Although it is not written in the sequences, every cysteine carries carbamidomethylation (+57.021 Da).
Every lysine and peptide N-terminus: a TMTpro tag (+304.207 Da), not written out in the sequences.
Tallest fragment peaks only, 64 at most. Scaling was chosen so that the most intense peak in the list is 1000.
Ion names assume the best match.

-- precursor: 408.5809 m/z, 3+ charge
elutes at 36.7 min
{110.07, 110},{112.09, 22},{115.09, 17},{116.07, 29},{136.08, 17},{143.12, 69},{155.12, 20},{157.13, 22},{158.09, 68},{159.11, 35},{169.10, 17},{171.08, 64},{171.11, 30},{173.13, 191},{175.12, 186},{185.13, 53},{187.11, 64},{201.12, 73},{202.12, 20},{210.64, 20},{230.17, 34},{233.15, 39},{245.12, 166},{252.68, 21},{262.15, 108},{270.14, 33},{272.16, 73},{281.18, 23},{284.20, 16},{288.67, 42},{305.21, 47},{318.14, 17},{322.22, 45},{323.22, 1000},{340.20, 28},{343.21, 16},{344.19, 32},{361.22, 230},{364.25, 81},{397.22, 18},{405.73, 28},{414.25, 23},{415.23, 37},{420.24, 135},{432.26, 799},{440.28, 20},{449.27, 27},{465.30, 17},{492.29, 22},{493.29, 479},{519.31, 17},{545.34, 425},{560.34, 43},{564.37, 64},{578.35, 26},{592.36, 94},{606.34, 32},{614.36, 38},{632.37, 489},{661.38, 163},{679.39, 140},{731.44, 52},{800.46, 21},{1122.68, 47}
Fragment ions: 175.12 (y1 +R), 262.15 (y2 +S), 361.22 (y3 +V), 432.26 (y4 +A), 545.34 (y5 +L), 632.37 (y6 +S), 731.44 (y7 +V), 493.29 (b2 +TS), 592.36 (b3 +V), 679.39 (b4 +S), 158.09 (y1-NH3), 245.12 (y2-NH3), 343.21 (y3-H2O), 344.19 (y3-NH3), 414.25 (y4-H2O), 415.23 (y4-NH3), 614.36 (y6-H2O), 800.46 (y8-H2O), 661.38 (b4-H2O), 465.30 (a2), 564.37 (a3), 143.12 (AV-CO internal), 157.13 (LA-CO internal), 159.11 (SV-CO internal), 169.10 (SV-H2O internal), 171.11 (AV internal), 173.13 (SL-CO internal), 185.13 (LA internal), 187.11 (SV internal), 201.12 (SL internal), 272.16 (SLA internal), 284.20 (LAV internal), 112.09 (imm(R-NH3)), 305.21 (cleaved tag)
ID: TSVSLAVSR (confidence 0.99)
PTMs: only the fixed ones
Matched intensity: 68%
Bonds covered: 7 of 8
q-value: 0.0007
From protein: AP-2 complex subunit alpha-2 (Ap2a2, P18484)
Measured neutral mass: 1222.721 Da

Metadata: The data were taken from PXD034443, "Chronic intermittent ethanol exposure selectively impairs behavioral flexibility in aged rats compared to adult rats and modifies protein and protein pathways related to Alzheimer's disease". Organism: Rattus norvegicus. Proteolysis was carried out with trypsin. Note that the instrument was Q Exactive HF.